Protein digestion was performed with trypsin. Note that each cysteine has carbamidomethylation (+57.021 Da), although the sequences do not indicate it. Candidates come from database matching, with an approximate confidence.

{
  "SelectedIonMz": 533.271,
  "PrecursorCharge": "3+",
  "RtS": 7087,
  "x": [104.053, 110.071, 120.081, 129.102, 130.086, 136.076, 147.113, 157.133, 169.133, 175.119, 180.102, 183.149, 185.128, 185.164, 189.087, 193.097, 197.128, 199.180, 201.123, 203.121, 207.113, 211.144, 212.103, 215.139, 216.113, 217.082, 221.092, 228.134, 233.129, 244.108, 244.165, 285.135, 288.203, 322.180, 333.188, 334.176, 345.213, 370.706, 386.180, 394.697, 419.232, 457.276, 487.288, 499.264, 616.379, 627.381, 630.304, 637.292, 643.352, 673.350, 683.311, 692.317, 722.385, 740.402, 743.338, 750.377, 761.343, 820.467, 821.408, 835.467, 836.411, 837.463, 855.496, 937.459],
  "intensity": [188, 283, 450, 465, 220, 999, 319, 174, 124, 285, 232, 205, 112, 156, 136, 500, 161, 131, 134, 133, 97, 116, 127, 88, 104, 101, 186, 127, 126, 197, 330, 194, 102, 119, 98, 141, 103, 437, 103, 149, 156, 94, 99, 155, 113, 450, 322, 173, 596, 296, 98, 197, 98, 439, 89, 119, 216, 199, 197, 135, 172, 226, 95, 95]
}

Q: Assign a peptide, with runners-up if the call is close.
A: {"HFTIMMPPPNVTGR": "99%"}

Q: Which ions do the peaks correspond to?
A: y1 = 175.119; y3 = 333.188; y6 = 643.352; y6^2 = 322.180; y7 = 740.402; y7^2 = 370.706; y8 = 837.463; y8^2 = 419.232; b2 = 285.135; b3 = 386.180; b4 = 499.264; b5 = 630.304; b6 = 761.343; b6-18 = 743.338; imm(M) = 104.053; imm(H) = 110.071; imm(F) = 120.081